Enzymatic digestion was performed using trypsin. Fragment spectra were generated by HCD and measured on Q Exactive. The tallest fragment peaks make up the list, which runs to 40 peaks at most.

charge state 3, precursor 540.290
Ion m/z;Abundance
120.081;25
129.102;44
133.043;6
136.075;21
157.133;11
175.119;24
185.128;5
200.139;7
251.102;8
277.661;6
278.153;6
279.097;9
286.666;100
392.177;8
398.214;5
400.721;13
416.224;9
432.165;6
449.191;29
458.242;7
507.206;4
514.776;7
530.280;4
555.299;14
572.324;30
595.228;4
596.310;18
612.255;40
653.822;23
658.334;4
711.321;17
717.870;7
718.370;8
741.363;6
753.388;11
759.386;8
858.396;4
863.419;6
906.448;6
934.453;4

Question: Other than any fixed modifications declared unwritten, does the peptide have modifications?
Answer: No modifications to list.

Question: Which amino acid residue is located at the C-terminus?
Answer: That is arginine (R).

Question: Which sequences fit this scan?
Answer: IAKDYLDLDPSGRR [0.99]

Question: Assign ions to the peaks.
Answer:
y1 175.119
y5 572.324
y5^2+ 286.666
y7^2+ 400.721
y9^2+ 514.776
y10^2+ 596.310
y11^2+ 653.822
y12^2+ 717.870
y13^2+ 753.388
b2 185.128
y5-17 555.299
y5-18^2+ 277.661
y5-17^2+ 278.153
a2 157.133
internal AK 200.139
internal DY-28 251.102
internal DY 279.097
internal PSGR 398.214
internal DYLD 507.206
immonium Y 136.075
y12^2+ isotope 718.370